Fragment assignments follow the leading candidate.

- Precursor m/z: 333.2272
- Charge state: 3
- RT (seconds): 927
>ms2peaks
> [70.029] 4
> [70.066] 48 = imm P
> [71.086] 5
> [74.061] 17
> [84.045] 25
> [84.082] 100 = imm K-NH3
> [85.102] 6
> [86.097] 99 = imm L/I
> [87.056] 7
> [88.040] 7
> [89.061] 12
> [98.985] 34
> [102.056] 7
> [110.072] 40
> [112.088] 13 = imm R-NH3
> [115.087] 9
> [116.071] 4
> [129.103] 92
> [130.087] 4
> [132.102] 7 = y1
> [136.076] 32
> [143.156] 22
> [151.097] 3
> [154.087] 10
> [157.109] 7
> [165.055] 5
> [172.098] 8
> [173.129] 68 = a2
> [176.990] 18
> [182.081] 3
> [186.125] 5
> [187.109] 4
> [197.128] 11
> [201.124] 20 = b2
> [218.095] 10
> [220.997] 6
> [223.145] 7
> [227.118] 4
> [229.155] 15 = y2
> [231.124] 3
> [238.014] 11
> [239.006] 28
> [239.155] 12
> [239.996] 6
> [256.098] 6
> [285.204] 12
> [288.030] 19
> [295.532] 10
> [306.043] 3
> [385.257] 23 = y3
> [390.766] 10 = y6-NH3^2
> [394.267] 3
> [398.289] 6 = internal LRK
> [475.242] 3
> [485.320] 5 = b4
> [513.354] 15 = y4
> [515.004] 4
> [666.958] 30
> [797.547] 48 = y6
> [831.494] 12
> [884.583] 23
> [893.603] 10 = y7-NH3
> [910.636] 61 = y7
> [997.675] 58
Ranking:
- SLRKKRPL [85%]
- SLKRKRPL [10%]
Mods: none
Molecular formula: C44H84N16O10
Mass error: +4.1 ppm
Cleavages seen: 6 of 7
Protein: Pantothenate kinase 2, mitochondrial (PANK2, Q9BZ23)
Residues: 203-210
Order not shown by the fragments: R3-K4

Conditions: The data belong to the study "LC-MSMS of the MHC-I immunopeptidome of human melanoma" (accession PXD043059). The sample material stems from Homo sapiens. Protease digestion: not performed. Tandem mass spectra were obtained on orbitrap.